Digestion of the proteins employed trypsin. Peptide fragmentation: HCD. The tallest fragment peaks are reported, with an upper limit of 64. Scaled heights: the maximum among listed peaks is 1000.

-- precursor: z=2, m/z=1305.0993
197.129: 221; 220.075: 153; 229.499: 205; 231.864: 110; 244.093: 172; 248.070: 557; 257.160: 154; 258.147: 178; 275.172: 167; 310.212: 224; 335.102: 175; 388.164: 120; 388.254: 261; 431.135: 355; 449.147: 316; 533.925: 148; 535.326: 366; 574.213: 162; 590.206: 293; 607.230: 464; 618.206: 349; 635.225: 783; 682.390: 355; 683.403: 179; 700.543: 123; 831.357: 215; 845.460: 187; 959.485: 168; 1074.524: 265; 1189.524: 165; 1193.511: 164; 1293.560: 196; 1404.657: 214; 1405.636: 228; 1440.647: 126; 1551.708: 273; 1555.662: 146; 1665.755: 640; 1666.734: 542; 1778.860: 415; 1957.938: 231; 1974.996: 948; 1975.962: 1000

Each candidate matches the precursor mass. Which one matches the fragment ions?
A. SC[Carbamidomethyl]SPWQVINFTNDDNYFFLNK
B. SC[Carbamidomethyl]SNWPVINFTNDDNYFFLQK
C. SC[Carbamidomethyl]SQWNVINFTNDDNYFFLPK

B. Matching b and y ions: 2 for A, 17 for B and 2 for C.

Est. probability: 0.99
Peak assignments: 197.129 = int PV | 220.075 = a2 | 248.070 = b2 | 257.160 = y2-H2O | 258.147 = y2-NH3 | 275.172 = y2 | 310.212 = int PVI | 335.102 = b3 | 388.164 = int SNW | 388.254 = y3 | 431.135 = b4-H2O | 449.147 = b4 | 535.326 = y4 | 607.230 = a5 | 618.206 = b5-NH3 | 635.225 = b5 | 682.390 = y5 | 831.357 = b7 | 845.460 = y6 | 959.485 = y7 | 1074.524 = y8 | 1404.657 = y11 | 1551.708 = y12 | 1665.755 = y13 | 1778.860 = y14 | 1957.938 = y16-NH3 | 1974.996 = y16